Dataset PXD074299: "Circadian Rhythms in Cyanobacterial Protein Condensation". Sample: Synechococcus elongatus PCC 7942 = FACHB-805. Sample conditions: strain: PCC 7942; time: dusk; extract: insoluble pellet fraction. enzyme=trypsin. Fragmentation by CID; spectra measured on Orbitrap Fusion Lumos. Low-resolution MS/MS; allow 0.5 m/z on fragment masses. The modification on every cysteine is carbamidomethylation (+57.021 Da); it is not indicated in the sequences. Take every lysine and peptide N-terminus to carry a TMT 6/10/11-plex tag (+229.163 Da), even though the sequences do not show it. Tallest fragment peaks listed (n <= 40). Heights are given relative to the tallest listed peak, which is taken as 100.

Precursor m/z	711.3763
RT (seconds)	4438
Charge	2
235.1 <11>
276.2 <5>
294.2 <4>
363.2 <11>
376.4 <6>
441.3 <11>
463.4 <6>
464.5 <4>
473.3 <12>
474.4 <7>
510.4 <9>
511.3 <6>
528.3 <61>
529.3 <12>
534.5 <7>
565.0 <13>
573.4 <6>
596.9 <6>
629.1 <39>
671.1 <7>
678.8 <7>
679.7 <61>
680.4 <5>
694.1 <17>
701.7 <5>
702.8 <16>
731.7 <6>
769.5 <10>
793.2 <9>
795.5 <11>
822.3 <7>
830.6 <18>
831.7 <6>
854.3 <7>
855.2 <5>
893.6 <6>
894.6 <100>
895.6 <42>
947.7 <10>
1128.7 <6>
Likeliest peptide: YAAM(+15.99)LVPHQF (prob. 98%)
PTMs: oxidation on M4
Molecular formula: C64[13C]4H101N14[15N]O16S
Calculated monoisotopic mass: 1420.7376 Da
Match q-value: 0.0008
Source protein: DUF1817 domain-containing protein (Synpcc7942_1106, Q31P83)
Protein positions: 89-98
Peak identities: 894.6 = b6, 528.3 = y4, 895.6 = b6 M+1, 629.1 = b9++, 565.0 = b8++, 529.3 = y4 M+1, 795.5 = b5, 510.4 = y4-H2O, 1128.7 = b8, 276.2 = y2-H2O, 294.2 = y2